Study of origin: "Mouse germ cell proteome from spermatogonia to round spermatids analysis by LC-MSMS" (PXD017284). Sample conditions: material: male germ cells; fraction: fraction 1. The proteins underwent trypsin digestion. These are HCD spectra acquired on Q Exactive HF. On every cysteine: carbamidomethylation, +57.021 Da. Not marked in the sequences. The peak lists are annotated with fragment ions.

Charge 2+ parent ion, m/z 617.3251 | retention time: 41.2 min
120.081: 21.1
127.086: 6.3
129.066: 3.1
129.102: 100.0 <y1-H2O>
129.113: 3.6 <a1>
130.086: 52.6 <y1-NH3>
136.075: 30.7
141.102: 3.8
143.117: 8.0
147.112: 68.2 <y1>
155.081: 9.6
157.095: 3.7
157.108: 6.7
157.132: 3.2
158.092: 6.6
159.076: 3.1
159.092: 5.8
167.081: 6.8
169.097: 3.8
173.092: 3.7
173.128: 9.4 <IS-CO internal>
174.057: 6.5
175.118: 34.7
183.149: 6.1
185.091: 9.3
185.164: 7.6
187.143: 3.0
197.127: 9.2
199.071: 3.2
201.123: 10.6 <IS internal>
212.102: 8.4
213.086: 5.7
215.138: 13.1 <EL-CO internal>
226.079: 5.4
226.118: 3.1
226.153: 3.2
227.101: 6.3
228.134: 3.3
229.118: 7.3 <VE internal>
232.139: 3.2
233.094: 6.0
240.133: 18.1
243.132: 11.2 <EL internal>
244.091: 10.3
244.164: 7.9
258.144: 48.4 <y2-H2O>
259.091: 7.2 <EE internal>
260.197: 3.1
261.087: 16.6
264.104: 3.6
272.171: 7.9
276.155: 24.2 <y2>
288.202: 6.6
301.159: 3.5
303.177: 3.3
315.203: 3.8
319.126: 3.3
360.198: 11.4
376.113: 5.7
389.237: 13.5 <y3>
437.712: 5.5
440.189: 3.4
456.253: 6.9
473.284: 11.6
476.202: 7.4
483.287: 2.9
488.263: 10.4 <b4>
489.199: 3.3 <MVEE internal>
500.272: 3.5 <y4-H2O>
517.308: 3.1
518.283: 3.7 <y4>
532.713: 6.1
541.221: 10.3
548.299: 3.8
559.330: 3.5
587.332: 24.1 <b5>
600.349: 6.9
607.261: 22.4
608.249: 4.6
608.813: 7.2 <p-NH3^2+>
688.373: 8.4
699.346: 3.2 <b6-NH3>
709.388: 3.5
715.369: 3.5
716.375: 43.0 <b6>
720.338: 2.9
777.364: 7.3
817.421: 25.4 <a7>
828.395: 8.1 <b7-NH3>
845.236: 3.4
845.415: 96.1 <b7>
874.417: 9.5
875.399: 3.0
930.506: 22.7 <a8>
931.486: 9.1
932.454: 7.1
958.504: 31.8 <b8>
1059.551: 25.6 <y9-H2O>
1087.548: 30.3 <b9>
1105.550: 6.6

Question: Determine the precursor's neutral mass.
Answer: M = (m/z − 1.00728) × 2 = 1232.636 Da.

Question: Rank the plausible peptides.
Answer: {"RISMVEELEK": 0.99}

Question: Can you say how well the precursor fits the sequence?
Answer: Calc. m/z 617.3290, error -6.3 ppm.

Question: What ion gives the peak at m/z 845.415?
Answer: For m/z 845.415, the assignment is b7: the first 7 residues (RISMVEE), charge 1+.